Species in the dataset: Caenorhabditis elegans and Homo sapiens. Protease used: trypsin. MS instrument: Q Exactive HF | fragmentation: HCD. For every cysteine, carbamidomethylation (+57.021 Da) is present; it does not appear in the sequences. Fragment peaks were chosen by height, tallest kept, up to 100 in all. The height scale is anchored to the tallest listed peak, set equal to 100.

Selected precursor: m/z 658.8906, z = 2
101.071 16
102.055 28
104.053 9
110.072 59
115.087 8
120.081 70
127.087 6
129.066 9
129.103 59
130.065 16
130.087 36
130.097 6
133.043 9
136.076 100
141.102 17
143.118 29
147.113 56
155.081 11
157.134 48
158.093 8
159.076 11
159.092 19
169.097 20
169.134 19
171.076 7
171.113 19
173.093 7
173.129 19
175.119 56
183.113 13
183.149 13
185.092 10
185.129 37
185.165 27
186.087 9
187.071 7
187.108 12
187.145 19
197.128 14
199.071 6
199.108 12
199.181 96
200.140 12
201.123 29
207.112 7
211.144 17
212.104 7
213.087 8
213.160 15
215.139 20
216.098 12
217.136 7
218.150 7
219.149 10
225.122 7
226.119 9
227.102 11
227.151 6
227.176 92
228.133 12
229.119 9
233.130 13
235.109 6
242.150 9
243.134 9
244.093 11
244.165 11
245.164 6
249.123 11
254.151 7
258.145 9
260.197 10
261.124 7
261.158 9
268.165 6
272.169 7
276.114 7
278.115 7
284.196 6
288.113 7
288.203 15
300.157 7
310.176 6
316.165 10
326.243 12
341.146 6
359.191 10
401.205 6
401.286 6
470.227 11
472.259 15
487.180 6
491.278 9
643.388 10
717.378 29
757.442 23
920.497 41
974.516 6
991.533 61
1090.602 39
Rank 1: LLVAYNNQIIR (confidence 99%)
PTMs: none; Error: +4.1 ppm; Intensity explained: 30%; Residues whose order the peaks leave open: Y5-N6, N7-Q8
Fragment assignments: immonium Q 101.071; immonium Y 136.076; y1-NH3 158.093; y1 175.119; a2 199.181; b2 227.176; int(LVA) 284.196; y2 288.203; b3 326.243; y3 401.286; y5 643.388; y7 920.497; y8 991.533; y9 1090.602